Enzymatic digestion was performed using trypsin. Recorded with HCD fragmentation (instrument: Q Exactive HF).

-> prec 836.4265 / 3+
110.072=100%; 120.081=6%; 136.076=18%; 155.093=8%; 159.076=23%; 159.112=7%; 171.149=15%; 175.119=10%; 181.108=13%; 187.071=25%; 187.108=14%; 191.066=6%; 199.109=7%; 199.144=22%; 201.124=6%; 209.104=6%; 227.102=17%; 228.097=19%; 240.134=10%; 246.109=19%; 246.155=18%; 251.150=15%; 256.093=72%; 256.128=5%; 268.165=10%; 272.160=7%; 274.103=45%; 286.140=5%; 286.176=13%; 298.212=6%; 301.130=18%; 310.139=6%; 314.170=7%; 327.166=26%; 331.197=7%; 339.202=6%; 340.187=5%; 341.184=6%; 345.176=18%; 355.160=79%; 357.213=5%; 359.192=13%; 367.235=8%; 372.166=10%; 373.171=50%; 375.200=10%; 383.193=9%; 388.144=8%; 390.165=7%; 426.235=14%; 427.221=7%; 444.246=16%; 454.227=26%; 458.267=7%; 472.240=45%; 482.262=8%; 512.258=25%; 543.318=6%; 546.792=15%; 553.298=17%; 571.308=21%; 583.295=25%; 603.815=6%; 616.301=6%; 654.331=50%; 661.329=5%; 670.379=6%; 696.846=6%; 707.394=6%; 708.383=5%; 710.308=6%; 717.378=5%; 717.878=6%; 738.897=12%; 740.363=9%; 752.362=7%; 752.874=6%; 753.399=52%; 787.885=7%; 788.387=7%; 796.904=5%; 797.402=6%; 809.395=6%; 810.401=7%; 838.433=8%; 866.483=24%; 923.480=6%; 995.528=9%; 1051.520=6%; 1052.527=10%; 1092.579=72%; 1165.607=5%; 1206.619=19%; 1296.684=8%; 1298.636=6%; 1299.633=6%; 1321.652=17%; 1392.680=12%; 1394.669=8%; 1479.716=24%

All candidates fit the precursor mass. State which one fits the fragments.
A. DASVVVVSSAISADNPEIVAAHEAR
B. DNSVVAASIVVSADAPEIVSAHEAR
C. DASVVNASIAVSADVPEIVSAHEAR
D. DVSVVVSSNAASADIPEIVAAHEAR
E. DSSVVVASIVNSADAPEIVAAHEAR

A, i.e. DASVVVVSSAISADNPEIVAAHEAR. Ion matches (b and y): 26 for A, 5 for B, 9 for C, 11 for D and 11 for E.

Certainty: 99%
Fragment matches: 175.119 is y1; 246.155 is y2; 375.200 is y3; 512.258 is y4; 583.295 is y5; 654.331 is y6; 753.399 is y7; 866.483 is y8; 995.528 is y9; 1092.579 is y10; 546.792 is y10 2+; 1206.619 is y11; 603.815 is y11 2+; 1321.652 is y12; 661.329 is y12 2+; 1392.680 is y13; 696.846 is y13 2+; 1479.716 is y14; 740.363 is y14 2+; 796.904 is y15 2+; 187.071 is b2; 274.103 is b3; 373.171 is b4; 472.240 is b5; 571.308 is b6; 670.379 is b7; 788.387 is y15-NH3 2+; 256.093 is b3-H2O; 355.160 is b4-H2O; 454.227 is b5-H2O; 553.298 is b6-H2O; 159.076 is a2; 246.109 is a3; 345.176 is a4; 444.246 is a5; 543.318 is a6; 159.112 is int. SV-CO; 171.149 is int. VV-CO; 181.108 is int. AH-CO; 187.108 is int. SV; 199.109 is int. PE-CO; 199.144 is int. VV; 201.124 is int. IS; 209.104 is int. AH; 227.102 is int. PE; 268.165 is int. SVV-H2O; 272.160 is int. SAI; 286.176 is int. SVV; 298.212 is int. VVV; 340.187 is int. PEI; 357.213 is int. ASVV; 359.192 is int. SSAI; 388.144 is int. SADN; 110.072 is imm H; 797.402 is y15 2+ isotope